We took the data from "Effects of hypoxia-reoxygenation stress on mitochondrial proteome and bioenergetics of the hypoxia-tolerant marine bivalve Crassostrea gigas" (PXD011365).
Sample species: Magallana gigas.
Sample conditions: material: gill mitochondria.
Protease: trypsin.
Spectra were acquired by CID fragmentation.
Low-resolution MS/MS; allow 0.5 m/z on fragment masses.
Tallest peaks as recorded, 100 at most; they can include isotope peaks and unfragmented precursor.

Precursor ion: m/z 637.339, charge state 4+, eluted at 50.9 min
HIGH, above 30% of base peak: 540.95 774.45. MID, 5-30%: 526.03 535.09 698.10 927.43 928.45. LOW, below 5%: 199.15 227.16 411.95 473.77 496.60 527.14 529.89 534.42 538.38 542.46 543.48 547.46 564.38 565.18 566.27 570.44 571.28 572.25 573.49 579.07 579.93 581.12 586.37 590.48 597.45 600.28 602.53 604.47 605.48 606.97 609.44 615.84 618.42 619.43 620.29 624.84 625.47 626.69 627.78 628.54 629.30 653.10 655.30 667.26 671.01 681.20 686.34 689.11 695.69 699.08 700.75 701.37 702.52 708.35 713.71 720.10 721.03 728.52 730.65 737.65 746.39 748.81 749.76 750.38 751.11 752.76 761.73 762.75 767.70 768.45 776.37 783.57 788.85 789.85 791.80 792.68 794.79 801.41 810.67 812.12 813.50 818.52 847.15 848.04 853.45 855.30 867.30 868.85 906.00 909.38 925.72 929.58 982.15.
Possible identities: {"ILYGHIDDPKTQDIDRGVSYLK": 0.90}
PTMs: none
Calculated monoisotopic mass: 2545.3177 Da
Intensity explained: 76%
Backbone bonds with an ion: 5 of 21
Protein match: Aconitate hydratase, mitochondrial (A0A8W8JSN8)
Protein positions: 70-91
Neutral mass: 2545.327 Da
Interpreted peaks: 526.03 y9(2+); 698.10 y12(2+); 540.95 y14(3+); 720.10 y19(3+); 774.45 y20(3+); 927.43 b8; 535.09 y14-NH3(3+) or y14-H2O(3+); 928.45 b8 M+1